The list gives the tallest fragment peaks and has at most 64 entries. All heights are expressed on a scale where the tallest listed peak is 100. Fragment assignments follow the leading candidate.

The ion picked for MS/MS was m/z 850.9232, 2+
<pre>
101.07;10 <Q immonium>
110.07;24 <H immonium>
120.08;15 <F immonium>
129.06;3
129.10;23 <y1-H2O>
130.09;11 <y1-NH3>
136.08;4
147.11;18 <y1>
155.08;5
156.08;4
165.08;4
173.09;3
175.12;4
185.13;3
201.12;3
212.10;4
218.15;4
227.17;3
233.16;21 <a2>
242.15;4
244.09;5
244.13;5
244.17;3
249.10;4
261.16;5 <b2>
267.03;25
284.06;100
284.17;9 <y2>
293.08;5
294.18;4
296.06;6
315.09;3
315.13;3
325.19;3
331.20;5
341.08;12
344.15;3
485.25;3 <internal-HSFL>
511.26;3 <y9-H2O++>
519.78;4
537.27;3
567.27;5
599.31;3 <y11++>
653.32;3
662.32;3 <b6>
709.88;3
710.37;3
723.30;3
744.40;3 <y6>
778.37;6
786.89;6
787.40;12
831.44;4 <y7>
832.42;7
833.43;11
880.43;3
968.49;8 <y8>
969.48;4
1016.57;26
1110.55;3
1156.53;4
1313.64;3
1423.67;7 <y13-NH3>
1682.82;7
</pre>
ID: FIQDSAAHSFLAEHK
Match probability: 99%
Could also be: none in contention
Theoretical neutral mass: 1699.8318 Da | Mass error: +0.0 ppm | Intensity explained: 33% | From protein: peptidylprolyl isomerase (fkbp3, Q503C0) | Taxon: Danio rerio | Precursor neutral mass: 1699.832 Da

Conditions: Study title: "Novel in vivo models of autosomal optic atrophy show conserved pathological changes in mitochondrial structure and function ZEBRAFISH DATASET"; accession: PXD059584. This one is from Danio rerio. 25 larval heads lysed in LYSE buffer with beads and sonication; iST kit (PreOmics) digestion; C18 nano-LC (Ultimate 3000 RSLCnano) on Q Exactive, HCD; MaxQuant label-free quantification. Conditions of this sample: material: larval heads. The peptides result from digestion with trypsin. These spectra were measured on Q Exactive. Multiply charged fragments may be listed at their singly charged m/z, since the data were charge-deconvoluted.